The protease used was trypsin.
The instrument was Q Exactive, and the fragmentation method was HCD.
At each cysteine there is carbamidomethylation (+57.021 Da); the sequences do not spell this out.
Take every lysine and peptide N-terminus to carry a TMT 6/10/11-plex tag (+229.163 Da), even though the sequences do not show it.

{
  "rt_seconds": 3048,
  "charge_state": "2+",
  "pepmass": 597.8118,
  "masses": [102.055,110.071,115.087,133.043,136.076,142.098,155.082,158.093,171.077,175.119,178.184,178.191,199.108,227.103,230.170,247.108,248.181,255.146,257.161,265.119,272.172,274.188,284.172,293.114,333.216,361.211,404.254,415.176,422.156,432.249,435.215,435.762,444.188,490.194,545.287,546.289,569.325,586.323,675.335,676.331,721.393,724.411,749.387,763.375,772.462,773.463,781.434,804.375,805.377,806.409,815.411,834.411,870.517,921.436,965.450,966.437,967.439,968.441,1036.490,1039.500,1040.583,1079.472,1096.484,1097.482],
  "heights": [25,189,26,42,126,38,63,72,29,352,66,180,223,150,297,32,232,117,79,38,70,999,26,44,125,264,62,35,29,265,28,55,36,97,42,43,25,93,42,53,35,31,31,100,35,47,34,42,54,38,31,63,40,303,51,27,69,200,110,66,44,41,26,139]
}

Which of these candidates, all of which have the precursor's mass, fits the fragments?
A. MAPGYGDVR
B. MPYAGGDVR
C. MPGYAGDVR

Choice A (MAPGYGDVR). Matched fragment ions of the b and y series: 10 for A, 7 for B and 7 for C.

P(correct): 99%
Peak identities: 175.119 is y1, 274.188 is y2, 763.375 is y7, 834.411 is y8, 361.211 is b1, 432.249 is b2, 586.323 is b4, 749.387 is b5, 806.409 is b6, 921.436 is b7, 158.093 is y1-NH3, 257.161 is y2-NH3, 333.216 is a1, 404.254 is a2, 721.393 is a5, 155.082 is PG internal, 490.194 is PGYGD internal, 136.076 is imm Y, 230.170 is cleaved tag